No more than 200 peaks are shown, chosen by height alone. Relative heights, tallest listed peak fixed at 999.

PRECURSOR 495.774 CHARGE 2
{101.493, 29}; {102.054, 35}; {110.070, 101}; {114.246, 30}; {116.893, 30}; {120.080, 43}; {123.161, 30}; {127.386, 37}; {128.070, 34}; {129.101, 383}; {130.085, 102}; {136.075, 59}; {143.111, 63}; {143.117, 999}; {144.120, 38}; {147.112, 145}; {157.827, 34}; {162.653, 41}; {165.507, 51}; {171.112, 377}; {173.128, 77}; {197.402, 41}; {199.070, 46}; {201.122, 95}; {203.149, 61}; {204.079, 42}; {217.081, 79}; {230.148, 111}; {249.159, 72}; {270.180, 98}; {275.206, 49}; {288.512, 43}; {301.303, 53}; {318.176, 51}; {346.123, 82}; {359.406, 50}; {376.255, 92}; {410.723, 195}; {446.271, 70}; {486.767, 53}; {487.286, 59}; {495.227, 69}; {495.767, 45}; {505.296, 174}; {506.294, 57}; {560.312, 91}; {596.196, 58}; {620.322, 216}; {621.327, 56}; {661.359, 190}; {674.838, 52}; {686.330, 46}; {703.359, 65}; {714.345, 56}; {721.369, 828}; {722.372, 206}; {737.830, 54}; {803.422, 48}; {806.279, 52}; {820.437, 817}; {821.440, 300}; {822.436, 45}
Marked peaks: a2+ at 143.12, y6+ at 721.37, y7+ at 820.44, y1-H2O+ at 129.10, b2+ at 171.11, y7+ 13C at 821.44, y5+ at 620.32, y6+ 13C at 722.37, y7++ at 410.72, y4+ at 505.30, y1+ at 147.11, int TK at 230.15, y1-NH3+ at 130.09, b3+ at 270.18, int VT at 201.12, y3+ at 376.26, int TDE at 346.12, int TD at 217.08, int VT-CO at 173.13, y6-H2O+ at 703.36, y4-H2O+ at 487.29, y5+ 13C at 621.33, p-H2O++ at 486.77, y2+ at 275.21, int TD-H2O at 199.07, y7+ 13C2 at 822.44, a2+ 13C at 144.12, Imm-E at 102.05
First choice: GIVTDETKK
Conf.: almost certain
Other candidates: n/a
PTMs: none; Formula: C42H75N11O16; Theoretical neutral mass: 989.5393 Da; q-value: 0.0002; Protein: Aspartate racemase (Fjoh_2497, A5FH02); Location: 168-176; Species: Flavobacterium johnsoniae; Observed mass: 989.533 Da; Order taken from the database: G1-I2

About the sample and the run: Sample source (organism): Flavobacterium johnsoniae UW101. The sample: strain: UW101; material: soluble fraction; extract: SDS-PAGE gel bands, trypsin digest. Protease: trypsin. The measurements were made on Orbitrap Fusion Lumos.